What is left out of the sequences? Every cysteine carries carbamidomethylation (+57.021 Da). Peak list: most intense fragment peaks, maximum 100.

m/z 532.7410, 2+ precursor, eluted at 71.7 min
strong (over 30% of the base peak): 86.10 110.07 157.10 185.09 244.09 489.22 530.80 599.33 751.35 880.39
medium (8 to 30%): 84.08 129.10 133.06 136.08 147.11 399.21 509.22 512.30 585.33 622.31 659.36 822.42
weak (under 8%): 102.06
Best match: SPEEIACMK (confident, 99%)
Precursor mass error: -0.3 ppm; Explained intensity: 51%; Backbone bonds with an ion: 6 of 8; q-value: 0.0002; From protein: D-2-hydroxyglutarate dehydrogenase (PP_5154, Q88CM6); Position in protein: 426-434; Species: Pseudomonas putida; Precursor neutral mass: 1063.467 Da; Order not shown by the fragments: A6-M8
Fragment ions: 84.08: imm(K-NH3), 86.10: imm(L/I), 102.06: imm(E), 129.10: y1-H2O, 147.11: y1, 157.10: a2, 185.09: b2, 489.22: y8(2+), 509.22: y4, 622.31: y5, 751.35: y6, 880.39: y7

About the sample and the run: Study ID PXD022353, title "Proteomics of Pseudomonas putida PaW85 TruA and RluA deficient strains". organism=Pseudomonas putida KT2440. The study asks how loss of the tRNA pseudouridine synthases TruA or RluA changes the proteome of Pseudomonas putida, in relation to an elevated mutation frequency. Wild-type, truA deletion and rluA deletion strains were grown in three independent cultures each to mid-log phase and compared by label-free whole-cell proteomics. Sample details: strain: PaW85 (KT2440 isogenic); material: whole cells; genotype: wild type; medium: M9 glucose + casamino acids; time: mid-log phase. The proteins underwent trypsin digestion. Run on LTQ Orbitrap XL.